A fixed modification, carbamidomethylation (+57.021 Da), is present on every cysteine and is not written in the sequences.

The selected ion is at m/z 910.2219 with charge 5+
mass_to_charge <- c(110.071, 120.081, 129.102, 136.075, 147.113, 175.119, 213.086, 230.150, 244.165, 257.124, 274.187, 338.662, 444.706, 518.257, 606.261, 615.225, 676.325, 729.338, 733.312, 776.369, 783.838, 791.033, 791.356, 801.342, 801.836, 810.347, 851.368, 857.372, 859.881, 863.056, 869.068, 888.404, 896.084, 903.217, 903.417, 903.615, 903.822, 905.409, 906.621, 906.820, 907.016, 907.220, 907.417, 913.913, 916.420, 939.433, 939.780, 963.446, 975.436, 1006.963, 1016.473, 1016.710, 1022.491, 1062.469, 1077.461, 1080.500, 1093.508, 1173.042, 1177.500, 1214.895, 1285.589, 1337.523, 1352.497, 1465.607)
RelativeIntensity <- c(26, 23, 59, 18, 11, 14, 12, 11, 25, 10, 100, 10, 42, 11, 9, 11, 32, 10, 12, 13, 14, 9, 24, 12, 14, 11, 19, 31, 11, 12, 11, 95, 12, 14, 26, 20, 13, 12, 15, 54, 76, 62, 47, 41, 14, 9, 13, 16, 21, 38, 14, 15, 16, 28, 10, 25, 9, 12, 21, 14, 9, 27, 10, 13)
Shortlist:
#1 QQTQHAVEGDCDIHVLKQDGQFSVLFTKCDSSPDSAEDVR 0.99
Mods: only the fixed ones | Calculated monoisotopic mass: 4546.0765 Da | Error: -0.7 ppm | Cleavages seen: 23 of 39 | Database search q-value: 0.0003 | Source protein: Alpha-2-HS-glycoprotein (AHSG, P12763) | Residues: 104-143 | Taxon: Bos taurus | Neutral mass: 4546.073 Da | Order not fixed by the main ion series: T3-I13, K17-D19, G20-Q21, S35-A36, E37-D38
Fragment annotation: 175.119 (y1), 274.187 (y2), 518.257 (y4), 676.325 (y6), 338.662 (y6^2+), 791.356 (y7), 888.404 (y8), 444.706 (y8^2+), 975.436 (y9), 1062.469 (y10), 1177.500 (y11), 1337.523 (y12), 733.312 (y13^2+), 783.838 (y14^2+), 857.372 (y15^2+), 913.913 (y16^2+), 963.446 (y17^2+), 1006.963 (y18^2+), 1080.500 (y19^2+), 1173.042 (y21^2+), 1022.491 (y27^3+), 257.124 (b2), 810.347 (b14^2+), 859.881 (b15^2+), 916.420 (b16^2+), 606.261 (b5-17), 776.369 (b7-17), 905.409 (b8-17), 1077.461 (b10-17), 801.342 (b14-18^2+), 801.836 (b14-17^2+), 851.368 (b15-17^2+), 907.417 (b16-18^2+), 1093.508 (b19-17^2+), 906.621 (precursor-18^5+), 906.820 (precursor-17^5+), 213.086 (int. PD), 230.150 (int. TK), 615.225 (int. PDSAED), 110.071 (Imm-H), 120.081 (Imm-F), 907.016 (precursor-17^5+ iso1), 907.220 (precursor-17^5+ iso2)

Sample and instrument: The study covers Homo sapiens and Mycobacterium tuberculosis H37Rv. Sample details: material: exhaled breath condensate; extract: total protein, trypsin digest. Enzyme used for proteolysis: trypsin. MS instrument: Q Exactive HF-X.